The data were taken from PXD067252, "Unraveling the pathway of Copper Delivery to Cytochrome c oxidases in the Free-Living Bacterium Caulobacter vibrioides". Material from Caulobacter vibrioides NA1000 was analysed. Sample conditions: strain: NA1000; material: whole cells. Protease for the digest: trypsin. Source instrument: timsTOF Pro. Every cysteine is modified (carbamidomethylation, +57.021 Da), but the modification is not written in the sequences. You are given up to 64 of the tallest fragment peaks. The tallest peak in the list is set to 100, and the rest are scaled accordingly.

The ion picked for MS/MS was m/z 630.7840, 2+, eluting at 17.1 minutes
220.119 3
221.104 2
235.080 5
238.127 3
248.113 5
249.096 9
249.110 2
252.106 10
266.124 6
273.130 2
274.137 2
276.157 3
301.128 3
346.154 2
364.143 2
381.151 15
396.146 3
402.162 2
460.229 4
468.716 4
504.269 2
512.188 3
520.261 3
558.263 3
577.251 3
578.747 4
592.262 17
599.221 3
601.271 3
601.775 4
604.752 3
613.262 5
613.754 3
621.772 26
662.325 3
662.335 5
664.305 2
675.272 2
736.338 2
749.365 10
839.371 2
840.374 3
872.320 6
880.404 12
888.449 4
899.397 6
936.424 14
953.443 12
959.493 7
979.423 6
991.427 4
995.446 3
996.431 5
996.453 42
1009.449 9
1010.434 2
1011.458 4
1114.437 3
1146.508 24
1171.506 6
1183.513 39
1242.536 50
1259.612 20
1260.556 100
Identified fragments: {"y2 +EK": 276.157, "y4 +DI": 504.269, "y6 +AS": 662.335, "y7 +S": 749.365, "y8 +M": 880.404, "y9 +E": 1009.449, "y10 +H": 1146.508, "b2 +NH": 252.106, "b3 +E": 381.151, "b4 +M": 512.188, "b5 +S": 599.221, "b8 +ASD": 872.320, "b10 +IE": 1114.437, "y9-H2O": 991.427, "b2-NH3": 235.080, "prec-H2O²⁺": 621.772, "prec": 1260.556}
Likeliest peptide: NHEMSASDIEK, fairly confident
Molecular formula: C50H81N15O21S
Calculated monoisotopic mass: 1259.5452 Da
Intensity explained: 42%
Bonds covered: 9 of 10
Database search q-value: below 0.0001
Source protein: dTDP-glucose 4,6-dehydratase (CCNA_01439, A0A0H3C7C2)
Taxon: Caulobacter vibrioides